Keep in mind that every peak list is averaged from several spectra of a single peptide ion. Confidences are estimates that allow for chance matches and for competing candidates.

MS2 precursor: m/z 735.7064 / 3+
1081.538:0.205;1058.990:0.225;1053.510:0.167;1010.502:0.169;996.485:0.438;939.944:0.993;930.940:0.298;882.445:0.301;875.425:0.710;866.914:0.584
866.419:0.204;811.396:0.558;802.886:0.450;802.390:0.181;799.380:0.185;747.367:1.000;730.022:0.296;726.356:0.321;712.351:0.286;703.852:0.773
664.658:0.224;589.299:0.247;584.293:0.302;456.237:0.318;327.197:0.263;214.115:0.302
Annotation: 214.115: b(2)+, 327.197: b(3)+, 456.237: b(4)+, 584.293: b(5)+, 589.299: y(5)+, 664.658: y(18)+++, 703.852: y(13)++, 712.351: b(6)+, 726.356: y(6)+, 730.022: p-NH3+++, 747.367: y(14)++, 799.380: b(7)+, 802.390: y(15)-H2O++, 802.886: y(15)-NH3++, 811.396: y(15)++, 866.419: y(16)-H2O++, 866.914: y(16)-NH3++, 875.425: y(16)++, 882.445: y(8)+, 930.940: y(17)-H2O++, 939.944: y(17)++, 996.485: y(18)++, 1010.502: y(9)+, 1053.510: y(19)++, 1081.538: y(10)+
Proposed peptide: VNIEQQSPDIAQGVHGHFTK 0.99
Modified residues: none
Bonds covered: 12 of 19
Order not fixed by the main ion series: P8-I10, G13-V14, G16-K20

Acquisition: Sample from Zea mays. Fragmentation type: CID.